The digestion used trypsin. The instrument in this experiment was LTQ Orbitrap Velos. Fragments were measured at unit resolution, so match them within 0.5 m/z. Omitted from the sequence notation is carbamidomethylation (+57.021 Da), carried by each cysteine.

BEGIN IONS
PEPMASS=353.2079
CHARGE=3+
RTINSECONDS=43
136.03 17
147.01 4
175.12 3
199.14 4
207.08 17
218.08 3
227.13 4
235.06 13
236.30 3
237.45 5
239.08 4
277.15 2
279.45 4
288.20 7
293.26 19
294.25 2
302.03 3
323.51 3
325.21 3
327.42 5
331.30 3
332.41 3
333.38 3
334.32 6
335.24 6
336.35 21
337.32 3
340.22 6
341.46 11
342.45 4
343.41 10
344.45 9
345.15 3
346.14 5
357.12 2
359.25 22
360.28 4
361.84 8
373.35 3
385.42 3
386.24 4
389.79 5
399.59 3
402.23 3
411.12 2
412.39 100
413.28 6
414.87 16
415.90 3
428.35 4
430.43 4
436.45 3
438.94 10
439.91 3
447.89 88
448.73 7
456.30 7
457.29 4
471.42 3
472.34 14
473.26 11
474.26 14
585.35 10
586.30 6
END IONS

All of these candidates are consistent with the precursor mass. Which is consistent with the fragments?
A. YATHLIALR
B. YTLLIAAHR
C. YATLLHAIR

Option A. b and y ions with a match: 16 for A, 3 for B and 9 for C.

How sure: 0.99
Identified fragments: 412.39 (y7++) | 447.89 (y8++) | 359.25 (y3) | 293.26 (y5++) | 207.08 (a2) | 136.03 (Imm-Y) | 472.34 (y4) | 235.06 (b2) | 585.35 (y5) | 438.94 (y8-H2O++) | 288.20 (y2) | 360.28 (y3 M+1) | 175.12 (y1)